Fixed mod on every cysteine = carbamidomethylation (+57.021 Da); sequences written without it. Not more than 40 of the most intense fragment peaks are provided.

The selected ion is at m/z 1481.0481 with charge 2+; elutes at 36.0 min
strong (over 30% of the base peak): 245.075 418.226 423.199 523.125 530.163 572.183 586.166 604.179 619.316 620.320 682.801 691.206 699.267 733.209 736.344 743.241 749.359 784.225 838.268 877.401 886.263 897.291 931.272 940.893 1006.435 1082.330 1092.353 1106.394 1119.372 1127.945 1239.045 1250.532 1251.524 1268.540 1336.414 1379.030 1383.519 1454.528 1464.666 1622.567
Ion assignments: 838.27 y7 | 1082.33 y9 | 423.20 b4 | 619.32 b6 | 877.40 b8 | 1006.44 b9 | 1250.53 b11 | 245.08 y2-H2O | 691.21 y6-H2O
ID: DLGHPVEEEDELESGDQEDEDDESED (confidence 90%)
Mods: none | Elemental formula: C116H169N29O62 | Intensity explained: 24% | Bonds covered: 7 of 25 | Protein match: General vesicular transport factor p115 (USO1, O60763) | Protein positions: 929-954 | Species: Homo sapiens | Residues whose order the peaks leave open: D1-H4, P5-V6, D10-E11, L12-Q17, E18-D19, E20-D26

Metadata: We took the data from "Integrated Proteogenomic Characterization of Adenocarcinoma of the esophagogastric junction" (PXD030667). organism=Homo sapiens. Proteolysis: trypsin. For these measurements the instrument was autoflex.